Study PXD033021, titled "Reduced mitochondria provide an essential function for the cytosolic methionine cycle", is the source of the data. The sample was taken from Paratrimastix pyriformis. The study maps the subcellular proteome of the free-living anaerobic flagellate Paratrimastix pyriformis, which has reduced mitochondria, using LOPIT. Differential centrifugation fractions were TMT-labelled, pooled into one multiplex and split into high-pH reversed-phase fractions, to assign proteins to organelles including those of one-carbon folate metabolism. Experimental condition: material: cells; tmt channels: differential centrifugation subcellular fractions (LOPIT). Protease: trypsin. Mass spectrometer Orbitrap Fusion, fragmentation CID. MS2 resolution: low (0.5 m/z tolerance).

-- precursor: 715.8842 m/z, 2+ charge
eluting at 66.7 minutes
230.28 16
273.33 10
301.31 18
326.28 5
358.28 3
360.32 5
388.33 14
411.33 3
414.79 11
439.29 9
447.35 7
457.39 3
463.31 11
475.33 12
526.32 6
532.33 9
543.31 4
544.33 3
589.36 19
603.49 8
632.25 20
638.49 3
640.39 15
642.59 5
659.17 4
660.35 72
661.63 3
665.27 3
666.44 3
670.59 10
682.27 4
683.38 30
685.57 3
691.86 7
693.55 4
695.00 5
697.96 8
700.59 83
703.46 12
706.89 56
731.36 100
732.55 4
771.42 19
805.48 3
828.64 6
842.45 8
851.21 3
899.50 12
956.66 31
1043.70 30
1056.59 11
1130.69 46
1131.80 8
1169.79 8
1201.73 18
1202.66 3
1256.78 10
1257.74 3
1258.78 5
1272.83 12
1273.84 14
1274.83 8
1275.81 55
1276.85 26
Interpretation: [+229.1629]-ASSGGAAPPMLSR [very strong, 99%]
PTMs: a TMT 6/10/11-plex tag on the N-terminus
Monoisotopic mass: 1429.7550 Da
Precursor error: -0.8 ppm
Bond coverage: 11 of 12
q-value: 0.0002
From protein: E3 ubiquitin-protein ligase HERC2 (PAPYR_6903, A0ABQ8UH86)
Neutral mass: 1429.754 Da
Order not shown by the fragments: P9-M10
Peak labels: 731.36 = b7 | 700.59 = y6 | 660.35 = b6 | 706.89 = parent-H2O^2+ | 1130.69 = y12 | 956.66 = y10 | 683.38 = y6-NH3 | 1043.70 = y11 | 771.42 = y7 | 589.36 = b5 | 301.31 = b1 | 388.33 = b2 | 475.33 = b3 | 703.46 = a7 | 899.50 = y9 | 1056.59 = b10 | 273.33 = a1 | 1256.78 = b12 | 532.33 = b4 | 842.45 = y8 | 1131.80 = y12 M+1 | 1169.79 = b11 | 603.49 = y5 | 447.35 = a3 | 828.64 = b8 | 360.32 = a2 | 732.55 = b7 M+1 | 1257.74 = b12 M+1 | 457.39 = b3-H2O | 358.28 = y3-NH3